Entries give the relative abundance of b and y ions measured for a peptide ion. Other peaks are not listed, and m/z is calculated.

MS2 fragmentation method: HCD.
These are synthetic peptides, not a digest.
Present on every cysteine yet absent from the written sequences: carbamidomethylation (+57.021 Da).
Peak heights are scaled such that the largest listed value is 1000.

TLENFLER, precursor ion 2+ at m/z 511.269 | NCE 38
175.119;1000 <y1>
215.139;396 <b2>
417.246;224 <y3>
564.314;183 <y4>
678.357;442 <y5>
807.400;953 <y6>

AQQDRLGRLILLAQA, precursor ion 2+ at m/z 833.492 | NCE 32
200.103;364 <b2>
218.114;165 <y2>
289.151;94 <y3>
402.235;69 <y4>
576.336;131 <b10++>
612.401;1000 <y11++>
632.878;206 <b11++>
689.420;183 <b12++>
724.938;125 <b13++>
733.944;110 <y13++>
788.968;412 <b14++>
797.973;979 <y14++>

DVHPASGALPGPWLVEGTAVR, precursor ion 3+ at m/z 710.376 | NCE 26
345.224;57 <y3>
352.162;147 <b3>
446.272;63 <y4>
503.294;292 <y5>
550.280;78 <b12++>
564.314;334 <y10++>
632.336;465 <y6>
641.351;895 <y12++>
643.320;168 <b13++>
699.862;189 <b14++>
731.405;502 <y7>
735.342;295 <b8>
844.489;171 <y8>
848.426;1000 <b9>
1002.500;197 <b11>
1030.568;112 <y9>
1127.621;71 <y10>
1184.642;122 <y11>
1281.695;109 <y12>
1285.632;67 <b13>

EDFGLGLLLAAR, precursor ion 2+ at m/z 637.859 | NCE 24
175.119;58 <y1>
245.077;168 <b2>
246.156;89 <y2>
317.193;173 <y3>
392.145;52 <b3>
430.277;229 <y4>
449.167;102 <b4>
515.824;123 <y10++>
543.361;364 <y5>
562.251;137 <b5>
619.272;57 <b6>
656.445;167 <y6>
713.467;1000 <y7>
732.356;55 <b7>
826.551;145 <y8>
845.440;47 <b8>
883.572;324 <y9>
958.524;31 <b9>
1030.641;113 <y10>

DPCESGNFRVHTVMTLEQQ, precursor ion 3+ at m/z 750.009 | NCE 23
147.076;1000 <y1>
213.087;47 <b2>
275.135;165 <y2>
373.118;40 <b3>
404.178;25 <y3>
502.160;27 <b4>
815.859;148 <b14++>
866.383;258 <b15++>
922.925;197 <b16++>
938.455;61 <y16++>
987.446;647 <b17++>
1051.475;403 <b18++>

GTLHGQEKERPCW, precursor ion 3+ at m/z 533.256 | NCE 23
159.076;90 <b2>
205.097;84 <y1>
272.160;7 <b3>
365.128;20 <y2>
409.219;123 <b4>
426.222;37 <b8++>
438.213;72 <y6++>
462.181;51 <y3>
466.241;14 <b5>
490.743;41 <b9++>
502.735;30 <y7++>
566.764;23 <y8++>
568.794;86 <b10++>
594.299;24 <b6>
595.275;583 <y9++>
617.320;13 <b11++>
618.282;65 <y4>
663.804;1000 <y10++>
697.336;172 <b12++>
720.346;518 <y11++>
723.342;99 <b7>
747.324;162 <y5>
770.870;9 <y12++>
851.437;12 <b8>
875.419;34 <y6>
1004.462;11 <y7>
1189.542;9 <y9>

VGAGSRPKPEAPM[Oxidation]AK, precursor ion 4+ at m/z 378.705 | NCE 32
147.113;424 <y1>
157.097;146 <b2>
218.150;352 <y2>
228.134;12 <b3>
231.623;68 <y4++>
365.185;126 <y3>
377.222;18 <b8++>
380.189;530 <y7++>
383.212;42 <b12+++>
428.896;47 <y12+++>
432.224;52 <b13+++>
444.236;142 <y8++>
452.575;364 <y13+++>
462.238;1000 <y4>
471.582;562 <y14+++>
492.763;27 <y9++>
525.788;15 <b11++>
533.275;549 <y5>
570.813;25 <y10++>
574.315;23 <b12++>
614.329;98 <y11++>
625.342;25 <b7>
642.840;921 <y12++>
662.318;302 <y6>
678.359;34 <y13++>
759.371;332 <y7>
887.466;13 <y8>
984.518;32 <y9>

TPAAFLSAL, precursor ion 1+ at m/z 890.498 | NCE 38
132.102;49 <y1>
199.108;402 <b2>
203.139;40 <y2>
270.145;922 <b3>
341.182;1000 <b4>
488.250;264 <b5>

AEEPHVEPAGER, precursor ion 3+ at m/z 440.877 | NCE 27
175.119;53 <y1>
181.095;9 <y3++>
201.087;547 <b2>
265.140;177 <y5++>
282.624;21 <b5++>
330.130;43 <b3>
332.158;11 <b6++>
361.183;107 <y3>
396.680;41 <b7++>
432.220;74 <y4>
447.725;738 <y8++>
496.251;1000 <y9++>
529.273;449 <y5>
560.773;367 <y10++>
564.241;35 <b5>
625.294;479 <y11++>
658.315;222 <y6>
663.310;19 <b6>
757.384;164 <y7>
792.352;50 <b7>
894.443;33 <y8>
991.496;8 <y9>

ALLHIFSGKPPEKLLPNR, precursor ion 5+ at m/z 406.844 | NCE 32
175.119;149 <y1>
185.128;63 <b2>
193.611;117 <y3++>
250.153;9 <y4++>
289.162;74 <y2>
355.213;89 <y9+++>
355.547;32 <b10+++>
370.742;29 <y6++>
386.215;1000 <y3>
435.264;53 <y7++>
435.271;53 <b4>
445.930;6 <y12+++>
483.790;209 <y8++>
484.290;85 <b9++>
494.952;6 <y13+++>
499.299;291 <y4>
511.305;30 <b14+++>
532.317;581 <y9++>
532.816;286 <b10++>
578.333;39 <y15+++>
612.383;191 <y5>
624.875;16 <y11++>
668.391;83 <y12++>
740.478;91 <y6>
741.925;84 <y13++>
798.467;23 <y14++>
869.520;43 <y7>
966.573;99 <y8>
967.572;44 <b9>
1063.626;101 <y9>
1064.625;42 <b10>

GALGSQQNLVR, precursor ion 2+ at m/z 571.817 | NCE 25
129.066;70 <b2>
175.119;298 <y1>
242.150;276 <b3>
274.187;201 <y2>
299.171;167 <b4>
379.219;32 <y6++>
386.203;85 <b5>
387.271;79 <y3>
422.735;69 <y7++>
451.246;120 <y8++>
501.314;167 <y4>
507.788;1000 <y9++>
514.262;70 <b6>
543.307;86 <y10++>
629.373;274 <y5>
642.321;56 <b7>
757.432;226 <y6>
844.464;294 <y7>
869.448;46 <b9>
901.485;831 <y8>
968.516;35 <b10>
1014.569;34 <y9>

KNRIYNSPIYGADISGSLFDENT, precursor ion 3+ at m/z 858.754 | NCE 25
120.066;267 <y1>
234.108;321 <y2>
543.806;838 <b9++>
625.338;641 <b10++>
689.367;530 <b12++>
746.881;782 <b13++>
789.437;217 <b6>
803.423;652 <b14++>
846.939;235 <b15++>
875.450;349 <b16++>
876.469;245 <b7>
918.966;322 <b17++>
975.508;920 <b18++>
1049.042;575 <b19++>
1086.605;240 <b9>
1106.555;736 <b20++>
1171.077;1000 <b21++>